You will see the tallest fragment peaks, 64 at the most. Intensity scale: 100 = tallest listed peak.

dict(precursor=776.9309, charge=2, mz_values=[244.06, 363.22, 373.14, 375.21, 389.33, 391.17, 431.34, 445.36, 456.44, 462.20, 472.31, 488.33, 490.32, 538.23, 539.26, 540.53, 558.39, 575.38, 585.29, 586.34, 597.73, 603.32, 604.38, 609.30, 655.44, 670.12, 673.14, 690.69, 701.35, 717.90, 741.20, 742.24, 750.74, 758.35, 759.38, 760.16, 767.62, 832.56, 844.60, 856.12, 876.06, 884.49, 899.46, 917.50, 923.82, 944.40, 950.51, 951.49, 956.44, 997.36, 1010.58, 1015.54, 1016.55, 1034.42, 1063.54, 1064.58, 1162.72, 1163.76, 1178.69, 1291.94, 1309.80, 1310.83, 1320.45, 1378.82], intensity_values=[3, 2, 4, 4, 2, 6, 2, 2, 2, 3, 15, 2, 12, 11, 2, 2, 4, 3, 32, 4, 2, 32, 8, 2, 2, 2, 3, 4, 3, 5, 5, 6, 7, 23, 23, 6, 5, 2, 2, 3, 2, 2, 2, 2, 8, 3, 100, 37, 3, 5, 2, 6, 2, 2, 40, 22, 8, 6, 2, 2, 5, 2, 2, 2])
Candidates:
- TAAFVLPMLAYISR	confident, 99%
Modified residues: none
Molecular formula: C73H117N17O18S
Calculated mass: 1551.8483 Da
Error: -0.7 ppm
Bonds covered: 8 of 13
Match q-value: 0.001
Measured neutral mass: 1551.847 Da
Order not shown by the fragments: T1-A3, P7-L9, I12-S13
Fragment matches:
| m/z | ion |
|---|---|
| 373.14 | b4-H2O |
| 375.21 | y3 |
| 391.17 | b4 |
| 462.20 | a5 |
| 472.31 | b5-H2O |
| 490.32 | b5 |
| 538.23 | y4 |
| 539.26 | y4 M+1 |
| 575.38 | a6 |
| 585.29 | b6-H2O |
| 603.32 | b6 |
| 604.38 | b6 M+1 |
| 609.30 | y5 |
| 655.44 | y11(2+) |
| 944.40 | b9 |
| 950.51 | y8 |
| 951.49 | y8 M+1 |
| 1015.54 | b10 |
| 1016.55 | b10 M+1 |
| 1063.54 | y9 |
| 1064.58 | y9 M+1 |
| 1162.72 | y10 |
| 1163.76 | y10 M+1 |
| 1178.69 | b11 |
| 1309.80 | y11 |
| 1310.83 | y11 M+1 |
| 1378.82 | b13 |

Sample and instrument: Biological source: Arabidopsis thaliana. Proteins were digested with trypsin. The data come from LTQ Orbitrap Velos. Expect fragment mass errors of up to 0.5 m/z.